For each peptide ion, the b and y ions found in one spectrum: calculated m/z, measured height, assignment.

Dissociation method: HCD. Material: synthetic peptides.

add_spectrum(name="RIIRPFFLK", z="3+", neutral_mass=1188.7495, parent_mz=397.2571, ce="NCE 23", mz_values=[147.113, 260.197, 270.192, 326.197, 383.277, 392.253, 407.265, 460.789, 465.787, 517.331, 522.329, 554.334, 651.386, 930.567], intensity_values=[18, 2, 9, 1, 1, 12, 1, 1, 38, 1, 100, 1, 4, 1], assignment=["y1", "y2", "b2", "y5 2+", "b3", "b6 2+", "y3", "y7 2+", "b7 2+", "y8 2+", "b8 2+", "y4", "y5", "b7"])

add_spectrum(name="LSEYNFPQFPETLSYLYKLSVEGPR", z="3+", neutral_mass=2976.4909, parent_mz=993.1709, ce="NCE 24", mz_values=[175.119, 201.123, 329.193, 330.166, 493.229, 607.272, 644.336, 754.341, 757.420, 926.496, 1000.030, 1048.579, 1064.060, 1112.586, 1186.120, 1243.142, 1324.673, 1325.160, 1411.758, 1851.985], intensity_values=[2, 4, 2, 6, 3, 5, 2, 14, 3, 16, 10, 2, 3, 100, 14, 10, 6, 5, 3, 2], assignment=["y1", "b2", "y3", "b3", "b4", "b5", "y6", "b6", "y7", "y16 2+", "y17 2+", "y9", "y18 2+", "y19 2+", "y20 2+", "y21 2+", "y22 2+", "b22 2+", "y12", "y16"])

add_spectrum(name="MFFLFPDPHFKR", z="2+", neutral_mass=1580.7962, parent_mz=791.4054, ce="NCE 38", mz_values=[175.119, 279.116, 303.214, 426.185, 448.741, 450.282, 522.275, 539.269, 587.341, 684.394, 799.421, 896.474, 1043.542, 1156.626, 1303.695], intensity_values=[7, 44, 2, 25, 2, 2, 2, 2, 1, 100, 1, 16, 8, 4, 2], assignment=["y1", "b2", "y2", "b3", "y7 2+", "y3", "y8 2+", "b4", "y4", "y5", "y6", "y7", "y8", "y9", "y10"])

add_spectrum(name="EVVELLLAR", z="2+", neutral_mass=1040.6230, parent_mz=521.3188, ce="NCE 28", mz_values=[175.119, 229.118, 236.666, 246.156, 293.208, 328.187, 357.729, 359.240, 407.263, 456.797, 457.229, 472.324, 570.313, 585.408, 683.397, 714.451, 796.482, 813.519, 912.588], intensity_values=[7, 73, 1, 24, 1, 8, 2, 45, 15, 1, 8, 71, 5, 78, 2, 98, 1, 100, 2], assignment=["y1", "b2", "y4 2+", "y2", "y5 2+", "b3", "y6 2+", "y3", "y7 2+", "y8 2+", "b4", "y4", "b5", "y5", "b6", "y6", "b7", "y7", "y8"])

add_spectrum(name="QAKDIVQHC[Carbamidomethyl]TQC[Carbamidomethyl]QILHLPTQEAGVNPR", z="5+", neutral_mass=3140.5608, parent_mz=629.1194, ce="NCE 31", mz_values=[110.071, 175.119, 200.103, 243.145, 271.656, 272.172, 307.174, 386.215, 437.215, 443.225, 460.751, 485.283, 490.559, 540.766, 542.305, 556.309, 591.290, 613.342, 654.321, 655.320, 692.016, 724.366, 735.335, 742.384, 758.049, 799.364, 800.735, 843.749, 855.906, 912.448, 980.978, 981.496, 1037.520], intensity_values=[17, 7, 3, 3, 1, 17, 3, 34, 1, 2, 2, 15, 2, 2, 100, 2, 4, 46, 12, 10, 12, 5, 3, 23, 12, 4, 5, 2, 3, 4, 3, 4, 5], assignment=["immonium H", "y1", "b2", "y4 2+", "y5 2+", "y2", "y6 2+", "y3", "b11 3+", "b4", "b8 2+", "y4", "b12 3+", "b9 2+", "y5", "b5", "b10 2+", "y6", "b16 3+", "b11 2+", "b17 3+", "b18 3+", "b12 2+", "y7", "b19 3+", "b13 2+", "b20 3+", "b21 3+", "b14 2+", "b15 2+", "b16 2+", "y25 3+", "b17 2+"])

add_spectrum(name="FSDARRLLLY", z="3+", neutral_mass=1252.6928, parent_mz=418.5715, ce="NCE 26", mz_values=[182.081, 235.108, 295.165, 350.135, 367.191, 417.271, 423.733, 452.790, 480.275, 510.303, 536.817, 553.819, 959.542], intensity_values=[8, 1, 1, 1, 1, 1, 1, 24, 13, 18, 24, 100, 1], assignment=["y1", "b2", "y2", "b3", "b6 2+", "y6 2+", "b7 2+", "y7 2+", "b8 2+", "y8 2+", "b9 2+", "y9 2+", "b8"])

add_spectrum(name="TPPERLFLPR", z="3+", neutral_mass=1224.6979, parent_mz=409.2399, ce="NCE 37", mz_values=[175.119, 199.108, 272.172, 385.256, 401.258, 465.780, 514.306, 532.324, 562.832, 645.408, 694.388, 801.509, 930.552, 1027.605], intensity_values=[12, 9, 9, 5, 13, 7, 100, 9, 10, 13, 1, 1, 1, 1], assignment=["y1", "b2", "y2", "y3", "y6 2+", "y7 2+", "y8 2+", "y4", "y9 2+", "y5", "b6", "y6", "y7", "y8"])

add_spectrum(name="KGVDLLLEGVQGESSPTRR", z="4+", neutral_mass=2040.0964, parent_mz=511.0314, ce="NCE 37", mz_values=[175.119, 186.124, 257.155, 265.164, 285.192, 297.154, 308.680, 339.841, 352.196, 370.239, 400.219, 416.717, 434.761, 445.228, 509.257, 513.303, 558.791, 587.302, 616.353, 626.387, 651.823, 703.385, 708.365, 739.471, 764.908, 832.427, 868.514, 889.449, 925.535, 1017.507, 1024.604], intensity_values=[23, 1, 1, 3, 8, 1, 5, 1, 20, 1, 15, 5, 1, 53, 61, 50, 13, 100, 2, 72, 75, 5, 33, 23, 1, 1, 2, 3, 13, 3, 1], assignment=["y1", "b2", "b5 2+", "y4 2+", "b3", "y8 3+", "y5 2+", "y9 3+", "y6 2+", "b7 2+", "b4", "y7 2+", "b8 2+", "y8 2+", "y9 2+", "b5", "y10 2+", "y11 2+", "y5", "b6", "y12 2+", "y6", "y13 2+", "b7", "y14 2+", "y7", "b8", "y8", "b9", "y9", "b10"])